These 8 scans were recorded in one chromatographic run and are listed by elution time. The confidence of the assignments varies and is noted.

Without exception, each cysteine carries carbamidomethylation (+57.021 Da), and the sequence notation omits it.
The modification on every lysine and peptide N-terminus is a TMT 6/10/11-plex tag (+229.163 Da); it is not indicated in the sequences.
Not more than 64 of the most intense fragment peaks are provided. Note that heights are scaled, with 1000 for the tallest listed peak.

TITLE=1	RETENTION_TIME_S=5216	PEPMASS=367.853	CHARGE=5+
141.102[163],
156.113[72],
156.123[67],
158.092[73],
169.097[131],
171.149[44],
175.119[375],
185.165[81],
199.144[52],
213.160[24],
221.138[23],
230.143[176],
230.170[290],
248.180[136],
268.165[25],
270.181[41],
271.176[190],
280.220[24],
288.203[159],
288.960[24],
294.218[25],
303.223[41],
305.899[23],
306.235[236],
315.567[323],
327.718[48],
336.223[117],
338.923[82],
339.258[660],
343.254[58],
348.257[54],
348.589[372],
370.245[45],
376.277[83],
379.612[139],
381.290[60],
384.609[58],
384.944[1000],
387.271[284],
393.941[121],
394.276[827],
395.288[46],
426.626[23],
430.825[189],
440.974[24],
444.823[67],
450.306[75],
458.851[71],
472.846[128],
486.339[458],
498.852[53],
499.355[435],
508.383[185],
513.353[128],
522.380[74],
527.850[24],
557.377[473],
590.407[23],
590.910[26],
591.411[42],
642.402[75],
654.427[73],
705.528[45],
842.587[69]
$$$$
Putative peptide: KKVHPAVVIR isolated at M+1
How sure: 0.99
Assignments: 394.276 = b4+++ | 557.377 = y5 | 486.339 = y4 | 175.119 = y1 | 348.589 = b3+++ | 315.567 = b2+++ | 230.170 = intact tag | 387.271 = y3 | 271.176 = y2-NH3 | 141.102 = int. PA-CO | 288.203 = y2 | 169.097 = int. PA | 472.846 = b2++ | 185.165 = int. VI-CO | 450.306 = b6+++ | 522.380 = b3++ | 158.092 = y1-NH3 | 654.427 = y6 | 199.144 = int. VV | 327.718 = y6++ | 370.245 = y3-NH3 | 171.149 = int. VV-CO | 591.411 = b4++ M+1 | 270.181 = int. AVV | 590.910 = b4++ | 268.165 = int. PAV | 294.218 = b1++ | 213.160 = int. VI | 426.626 = b5+++

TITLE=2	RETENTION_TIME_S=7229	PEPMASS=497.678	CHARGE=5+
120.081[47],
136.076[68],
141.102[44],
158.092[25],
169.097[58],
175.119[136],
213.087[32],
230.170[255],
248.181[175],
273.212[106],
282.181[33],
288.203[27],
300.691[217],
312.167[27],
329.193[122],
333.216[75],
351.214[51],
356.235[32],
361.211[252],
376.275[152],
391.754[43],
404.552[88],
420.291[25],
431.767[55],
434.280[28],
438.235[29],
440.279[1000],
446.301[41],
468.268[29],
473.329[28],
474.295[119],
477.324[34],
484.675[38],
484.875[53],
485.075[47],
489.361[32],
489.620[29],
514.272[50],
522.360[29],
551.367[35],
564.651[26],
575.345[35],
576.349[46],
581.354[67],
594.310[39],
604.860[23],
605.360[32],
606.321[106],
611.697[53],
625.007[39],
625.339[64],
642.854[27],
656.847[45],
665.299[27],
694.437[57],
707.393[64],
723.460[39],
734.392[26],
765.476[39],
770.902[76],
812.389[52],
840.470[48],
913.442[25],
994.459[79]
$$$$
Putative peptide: MIM[+15.9949]ATNRPDTLDPALLRPGR isolated at M+1
How sure: 0.80
Close rivals: MIMATNRP[+15.9949]DTLDPALLRPGR isolated at M+1, probability 0.05
Assignments (top candidate): 440.279 = y8++ | 230.170 = intact tag | 361.211 = b1 | 175.119 = y1 | 329.193 = y3 | 474.295 = b2 | 333.216 = a1 | 581.354 = y5-NH3 | 169.097 = int. PA | 694.437 = y6-NH3 | 431.767 = y8-NH3++ | 484.875 = p-CH4SO^5 M+1 | 485.075 = p-CH4SO^5 M+2 | 141.102 = int. PA-CO | 391.754 = y7++ | 446.301 = a2 | 765.476 = y7-NH3 | 484.675 = p-CH4SO^5 | 551.367 = int. PALLR | 282.181 = int. PAL | 213.087 = int. PD | 605.360 = y11++ M+1 | 356.235 = y6++ | 468.268 = y4-NH3 | 312.167 = y3-NH3 | 158.092 = y1-NH3 | 604.860 = y11++

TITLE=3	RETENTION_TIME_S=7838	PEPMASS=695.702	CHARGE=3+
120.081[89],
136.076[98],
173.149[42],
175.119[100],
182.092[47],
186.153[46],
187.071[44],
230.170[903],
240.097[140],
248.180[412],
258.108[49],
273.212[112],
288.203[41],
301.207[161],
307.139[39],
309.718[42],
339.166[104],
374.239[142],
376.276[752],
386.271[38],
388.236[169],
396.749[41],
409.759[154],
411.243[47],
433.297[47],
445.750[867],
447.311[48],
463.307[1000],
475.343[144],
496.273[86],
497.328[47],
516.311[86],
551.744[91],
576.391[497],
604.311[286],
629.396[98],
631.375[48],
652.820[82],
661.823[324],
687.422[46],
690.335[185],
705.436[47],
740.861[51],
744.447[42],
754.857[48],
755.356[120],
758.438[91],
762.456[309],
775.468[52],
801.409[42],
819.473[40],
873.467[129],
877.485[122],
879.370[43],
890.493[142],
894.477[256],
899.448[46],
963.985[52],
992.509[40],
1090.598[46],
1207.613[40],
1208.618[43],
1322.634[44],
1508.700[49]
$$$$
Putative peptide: RFLEDTTDDGELSK isolated at M+1
How sure: 0.99
Assignments: 463.307 = y2 | 230.170 = intact tag | 445.750 = b5++ | 376.276 = y1 | 576.391 = y3 | 661.823 = b9++ | 762.456 = y5 | 604.311 = b8++ | 690.335 = b10++ | 388.236 = b4++ | 890.493 = b5 | 873.467 = b5-NH3 | 877.485 = y6 | 755.356 = b11++ M+1 | 629.396 = b3-NH3 | 758.438 = b4-NH3 | 120.081 = F immonium | 516.311 = b2-NH3 | 496.273 = b6++ | 652.820 = b9-H2O++ | 775.468 = b4 | 1508.700 = b11 | 754.857 = b11++ | 705.436 = y4 | 687.422 = y4-H2O | 187.071 = int. GE | 1322.634 = b9 | 1208.618 = b8 M+1 | 744.447 = y5-H2O | 992.509 = y7 | 1207.613 = b8 | 386.271 = b1

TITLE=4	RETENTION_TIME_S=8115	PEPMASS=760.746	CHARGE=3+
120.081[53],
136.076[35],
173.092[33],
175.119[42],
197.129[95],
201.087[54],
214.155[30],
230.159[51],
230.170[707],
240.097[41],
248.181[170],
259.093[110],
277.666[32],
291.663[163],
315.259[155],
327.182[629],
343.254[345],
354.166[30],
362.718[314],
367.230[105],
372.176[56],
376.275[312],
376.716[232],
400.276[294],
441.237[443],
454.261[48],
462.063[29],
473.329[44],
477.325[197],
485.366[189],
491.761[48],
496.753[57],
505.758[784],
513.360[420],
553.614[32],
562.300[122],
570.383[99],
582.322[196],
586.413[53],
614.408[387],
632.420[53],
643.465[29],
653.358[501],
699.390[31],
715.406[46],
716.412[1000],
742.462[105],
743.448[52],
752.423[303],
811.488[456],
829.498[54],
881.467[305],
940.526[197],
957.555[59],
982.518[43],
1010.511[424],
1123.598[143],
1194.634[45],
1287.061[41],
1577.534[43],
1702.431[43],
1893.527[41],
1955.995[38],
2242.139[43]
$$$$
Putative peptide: HSQAVEELAEQLE[-18.0106]QTK
How sure: 0.85
Close rivals: anything else, probability 0.15
Assignments: 716.412 = y4 | 505.758 = b7++ | 230.170 = intact tag | 327.182 = b4++ | 653.358 = b4 | 811.488 = y5-H2O | 441.237 = b6++ | 1010.511 = b7 | 376.275 = y1 | 881.467 = b6 | 752.423 = b5 | 376.716 = b5++ | 477.325 = y2 | 940.526 = y6-NH3 | 582.322 = b3 | 291.663 = b3++ | 1123.598 = b8 | 562.300 = b8++ | 259.093 = int. EE | 367.230 = b1 | 957.555 = y6 | 496.753 = b7-H2O++ | 372.176 = int. EEL | 201.087 = int. AE | 829.498 = y5 | 230.159 = y2-H2O++ | 454.261 = b2 | 1194.634 = b9 | 982.518 = a7 | 240.097 = int. E[-18.0106]Q | 173.092 = int. AE-CO | 699.390 = y4-NH3 | 354.166 = int. EEL-H2O

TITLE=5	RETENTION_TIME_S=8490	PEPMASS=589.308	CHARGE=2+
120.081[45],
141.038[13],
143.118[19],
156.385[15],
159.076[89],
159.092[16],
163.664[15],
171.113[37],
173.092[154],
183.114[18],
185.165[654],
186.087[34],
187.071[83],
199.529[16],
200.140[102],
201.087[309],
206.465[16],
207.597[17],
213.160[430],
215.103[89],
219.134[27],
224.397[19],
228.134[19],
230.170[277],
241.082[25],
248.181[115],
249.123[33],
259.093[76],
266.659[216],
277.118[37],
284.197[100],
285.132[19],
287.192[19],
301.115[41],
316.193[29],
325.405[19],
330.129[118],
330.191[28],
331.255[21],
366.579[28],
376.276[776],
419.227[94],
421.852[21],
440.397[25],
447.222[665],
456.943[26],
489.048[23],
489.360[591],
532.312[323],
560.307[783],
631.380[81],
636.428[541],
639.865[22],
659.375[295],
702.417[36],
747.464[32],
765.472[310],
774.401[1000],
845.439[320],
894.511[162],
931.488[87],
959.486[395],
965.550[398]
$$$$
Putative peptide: GCIVDANLS
How sure: 0.99
Assignments: 774.401 = b5 | 560.307 = b3 | 447.222 = b2 | 959.486 = b7 | 532.312 = a3 | 845.439 = b6 | 659.375 = b4 | 230.170 = intact tag | 419.227 = a2 | 931.488 = a7 | 631.380 = a4 | 301.115 = int. DAN | 219.134 = y2 | 287.192 = b1

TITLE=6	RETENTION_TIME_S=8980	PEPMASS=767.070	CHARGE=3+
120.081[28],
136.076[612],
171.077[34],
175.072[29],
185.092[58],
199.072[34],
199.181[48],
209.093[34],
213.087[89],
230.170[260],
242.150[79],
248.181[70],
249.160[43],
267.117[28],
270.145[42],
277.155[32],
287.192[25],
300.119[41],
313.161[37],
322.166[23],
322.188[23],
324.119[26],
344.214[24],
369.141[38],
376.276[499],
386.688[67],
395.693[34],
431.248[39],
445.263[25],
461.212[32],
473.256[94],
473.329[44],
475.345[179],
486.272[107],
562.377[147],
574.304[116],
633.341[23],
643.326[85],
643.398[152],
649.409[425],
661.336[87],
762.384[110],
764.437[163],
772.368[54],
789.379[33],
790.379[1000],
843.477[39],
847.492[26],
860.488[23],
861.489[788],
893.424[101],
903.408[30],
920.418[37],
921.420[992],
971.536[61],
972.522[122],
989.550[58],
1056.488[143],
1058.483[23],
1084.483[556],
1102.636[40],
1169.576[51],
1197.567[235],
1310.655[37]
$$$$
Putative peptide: GGETSEMYLIQPDSSVK
How sure: 0.99
Assignments: 790.379 = b6 | 921.420 = b7 | 861.489 = y6 | 136.076 = Y immonium | 1084.483 = b8 | 376.276 = y1 | 649.409 = y4 | 230.170 = intact tag | 1197.567 = b9 | 475.345 = y2 | 764.437 = y5 | 562.377 = y3 | 1056.488 = a8 | 972.522 = y7-NH3 | 574.304 = b4 | 762.384 = a6 | 486.272 = y7-H2O++ | 893.424 = a7 | 473.256 = b3 | 213.087 = int. PD | 661.336 = b5 | 643.326 = b5-H2O | 242.150 = int. IQ | 971.536 = y7-H2O | 185.092 = int. PD-CO | 989.550 = y7 | 772.368 = b6-H2O | 1169.576 = a9 | 249.160 = int. YL-CO | 300.119 = int. PDS | 1102.636 = y8 | 431.248 = y6++ | 843.477 = y6-H2O | 1310.655 = b10 | 277.155 = int. YL | 903.408 = b7-H2O | 175.072 = int. SS | 287.192 = b1 | 445.263 = a3 | 344.214 = b2 | 633.341 = a5

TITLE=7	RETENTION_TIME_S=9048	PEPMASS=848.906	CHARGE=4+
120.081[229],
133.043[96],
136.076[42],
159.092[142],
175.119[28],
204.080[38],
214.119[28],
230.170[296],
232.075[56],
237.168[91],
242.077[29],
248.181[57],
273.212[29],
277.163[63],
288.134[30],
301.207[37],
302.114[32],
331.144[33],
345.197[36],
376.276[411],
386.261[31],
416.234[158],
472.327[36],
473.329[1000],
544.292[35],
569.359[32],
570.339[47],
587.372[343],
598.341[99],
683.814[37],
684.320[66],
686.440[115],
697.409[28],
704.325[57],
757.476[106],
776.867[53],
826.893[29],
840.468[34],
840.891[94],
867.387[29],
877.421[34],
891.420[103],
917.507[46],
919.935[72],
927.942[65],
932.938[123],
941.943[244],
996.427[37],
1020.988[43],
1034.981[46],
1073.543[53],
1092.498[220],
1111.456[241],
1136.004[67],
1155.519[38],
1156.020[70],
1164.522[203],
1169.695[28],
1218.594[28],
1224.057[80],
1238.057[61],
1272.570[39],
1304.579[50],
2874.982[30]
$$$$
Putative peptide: ADQCYEDVRVSQTTWDSGFCAVNPK isolated at M+1
How sure: 0.99
Assignments: 473.329 = y2 | 376.276 = y1 | 587.372 = y3 | 230.170 = intact tag | 941.943 = b14++ | 1111.456 = b7 | 120.081 = F immonium | 1092.498 = b16++ | 1164.522 = b18++ | 416.234 = b2 | 159.092 = W immonium | 932.938 = b14-H2O++ | 686.440 = y4 | 757.476 = y5 | 891.420 = b13++ | 133.043 = C(cam) immonium | 840.891 = b12++ | 237.168 = y2++ | 1156.020 = b18-NH3++ | 1136.004 = b17++ | 684.320 = b9++ M+1 | 1238.057 = b19++ | 704.325 = b4 | 232.075 = int. CA | 776.867 = b11++ | 570.339 = y3-NH3 | 917.507 = y6 | 1034.981 = b15++ | 136.076 = Y immonium | 1155.519 = b18-H2O++ | 204.080 = int. CA-CO | 683.814 = b9++ | 996.427 = b6 | 301.207 = b1 | 544.292 = b3 | 331.144 = int. CAV | 569.359 = y3-H2O | 302.114 = int. WD | 288.134 = int. TW | 867.387 = b5 | 273.212 = a1 | 214.119 = int. VN

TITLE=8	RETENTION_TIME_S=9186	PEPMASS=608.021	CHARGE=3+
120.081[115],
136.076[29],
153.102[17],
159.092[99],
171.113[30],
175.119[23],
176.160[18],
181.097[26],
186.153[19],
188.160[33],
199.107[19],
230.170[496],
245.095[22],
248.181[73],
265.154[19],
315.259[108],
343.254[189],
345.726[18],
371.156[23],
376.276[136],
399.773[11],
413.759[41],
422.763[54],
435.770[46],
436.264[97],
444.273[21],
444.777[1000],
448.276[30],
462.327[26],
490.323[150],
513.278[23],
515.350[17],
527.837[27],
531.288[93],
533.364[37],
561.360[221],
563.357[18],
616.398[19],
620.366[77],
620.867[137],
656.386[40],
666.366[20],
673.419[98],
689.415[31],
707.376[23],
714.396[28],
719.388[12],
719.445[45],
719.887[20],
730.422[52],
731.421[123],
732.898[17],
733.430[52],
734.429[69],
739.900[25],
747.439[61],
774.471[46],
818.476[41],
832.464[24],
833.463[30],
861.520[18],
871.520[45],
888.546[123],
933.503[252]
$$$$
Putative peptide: LFAWADPTGTRK isolated at M+1
How sure: 0.99
Assignments: 444.777 = y6++ | 230.170 = intact tag | 933.503 = b6 | 561.360 = b3 | 343.254 = b1 | 490.323 = b2 | 376.276 = y1 | 888.546 = y6 | 120.081 = F immonium | 315.259 = a1 | 159.092 = W immonium | 673.419 = y4-NH3 | 436.264 = y6-NH3++ | 747.439 = b4 | 435.770 = y6-H2O++ | 774.471 = y5-NH3 | 719.445 = a4 | 871.520 = y6-NH3 | 818.476 = b5 | 533.364 = a3 | 171.113 = int. PT-CO | 462.327 = a2 | 181.097 = int. PT-H2O | 739.900 = y11++ | 513.278 = int. PTGTR | 371.156 = int. DPTG | 666.366 = y10++ | 616.398 = y3-NH3 | 199.107 = int. PT | 345.726 = y4++ | 515.350 = y2-NH3

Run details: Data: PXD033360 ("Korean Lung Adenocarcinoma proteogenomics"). Organism: Homo sapiens. Sample conditions: material: lung tissue; clinical group: never-smoker lung adenocarcinoma without EGFR or ALK alteration; extract: tryptic peptides, high-pH reversed-phase fraction, global proteome; fraction: 7. Protease: trypsin. Fragmentation was carried out by HCD, with Q Exactive as the instrument.